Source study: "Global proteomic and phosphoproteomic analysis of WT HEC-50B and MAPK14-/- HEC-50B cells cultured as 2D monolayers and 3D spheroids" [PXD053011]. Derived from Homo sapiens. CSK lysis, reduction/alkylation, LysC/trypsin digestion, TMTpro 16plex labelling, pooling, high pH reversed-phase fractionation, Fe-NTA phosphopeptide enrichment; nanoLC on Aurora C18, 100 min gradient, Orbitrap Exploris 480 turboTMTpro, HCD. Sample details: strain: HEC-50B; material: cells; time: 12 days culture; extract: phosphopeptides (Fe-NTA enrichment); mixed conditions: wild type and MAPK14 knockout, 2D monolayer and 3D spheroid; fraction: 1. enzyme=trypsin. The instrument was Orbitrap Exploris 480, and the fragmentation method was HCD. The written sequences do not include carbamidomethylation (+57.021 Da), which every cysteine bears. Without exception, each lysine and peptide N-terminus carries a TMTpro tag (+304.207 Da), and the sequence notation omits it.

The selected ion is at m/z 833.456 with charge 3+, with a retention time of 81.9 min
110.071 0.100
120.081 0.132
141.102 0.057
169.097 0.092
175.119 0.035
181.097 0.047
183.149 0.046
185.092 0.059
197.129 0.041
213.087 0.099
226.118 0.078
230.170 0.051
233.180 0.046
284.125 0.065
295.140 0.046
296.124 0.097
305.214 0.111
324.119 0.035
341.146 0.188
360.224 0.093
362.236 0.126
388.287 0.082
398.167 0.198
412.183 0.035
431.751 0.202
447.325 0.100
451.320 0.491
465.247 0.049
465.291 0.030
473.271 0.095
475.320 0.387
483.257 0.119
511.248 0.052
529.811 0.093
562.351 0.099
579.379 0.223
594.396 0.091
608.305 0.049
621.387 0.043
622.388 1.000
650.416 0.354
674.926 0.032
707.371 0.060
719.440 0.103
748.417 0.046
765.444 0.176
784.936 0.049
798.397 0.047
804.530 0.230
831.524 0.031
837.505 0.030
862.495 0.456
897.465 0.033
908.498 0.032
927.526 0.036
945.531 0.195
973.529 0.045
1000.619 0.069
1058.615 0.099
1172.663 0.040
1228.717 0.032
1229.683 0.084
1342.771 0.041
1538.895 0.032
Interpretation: GIFPLPAGDGLLT(+79.97)PDAQK
Est. probability: 99%
Modifications: phosphorylation on T13; Intensity explained: 79%; Bond coverage: 13 of 17; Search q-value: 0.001; Protein: C-Jun-amino-terminal kinase-interacting protein 4 (SPAG9, O60271); Observed mass: 2497.346 Da
Marked peaks:
451.320 → y1
579.379 → y2
650.416 → y3
765.444 → y4
862.495 → y5
431.751 → y5^2
362.236 → b1
475.320 → b2
622.388 → b3
719.440 → b4
1000.619 → b7
1172.663 → b9
1229.683 → b10
1342.771 → b11
562.351 → y2-NH3
748.417 → y4-NH3
945.531 → y6-H3PO4
473.271 → y6-H3PO4^2
1058.615 → y7-H3PO4
529.811 → y7-H3PO4^2
1228.717 → y9-H3PO4
784.936 → y13-H3PO4^2
1538.895 → b13-H3PO4
447.325 → a2
594.396 → a3
141.102 → int PA-CO
169.097 → int PA
185.092 → int PD-CO
213.087 → int PD
226.118 → int PAG
284.125 → int PDA
341.146 → int PAGD
398.167 → int PAGDG
412.183 → int PDAQ
511.248 → int PAGDGL
120.081 → imm(F)
305.214 → whole tag